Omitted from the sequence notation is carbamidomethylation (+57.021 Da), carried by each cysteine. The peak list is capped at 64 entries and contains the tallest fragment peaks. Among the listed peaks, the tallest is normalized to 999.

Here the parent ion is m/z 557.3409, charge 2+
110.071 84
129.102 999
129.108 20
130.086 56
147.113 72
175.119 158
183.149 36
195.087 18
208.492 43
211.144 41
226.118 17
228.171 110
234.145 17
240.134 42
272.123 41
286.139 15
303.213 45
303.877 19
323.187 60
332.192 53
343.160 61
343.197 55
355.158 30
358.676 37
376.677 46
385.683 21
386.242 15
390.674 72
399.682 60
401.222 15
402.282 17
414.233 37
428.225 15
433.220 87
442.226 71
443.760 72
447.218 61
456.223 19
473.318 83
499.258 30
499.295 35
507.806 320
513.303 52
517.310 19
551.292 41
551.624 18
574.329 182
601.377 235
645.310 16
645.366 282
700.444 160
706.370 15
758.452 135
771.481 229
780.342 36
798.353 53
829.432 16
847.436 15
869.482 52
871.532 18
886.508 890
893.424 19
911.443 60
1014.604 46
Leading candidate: VKDAVQAVKR
Certainty: very strong, 99%
Formula: C48H88N16O14 | Monoisotopic mass: 1112.6666 Da | Error: +0.6 ppm | Share of listed intensity explained: 46% | Bonds covered: 9 of 9 | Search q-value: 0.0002 | Residues the ladder does not order: none
Peak annotations:
175.119  y1+
211.144  b2-NH3+
228.171  b2+
286.139  DAV internal
303.213  y2+
343.197  b3+
386.242  y7++
402.282  y3+
414.233  b4+
443.760  y8++
473.318  y4+
499.295  y9-NH3++
507.806  y9++
513.303  b5+
601.377  y5+
700.444  y6+
771.481  y7+
869.482  y8-NH3+
886.508  y8+
1014.604  y9+

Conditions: In terms of species, the sample is from Homo sapiens. Recorded for this sample: material: right atrium biopsy; clinical group: mitral valve regurgitation; fraction: 6. Protease for the digest: trypsin. Note that the data were acquired on Q Exactive with HCD fragmentation.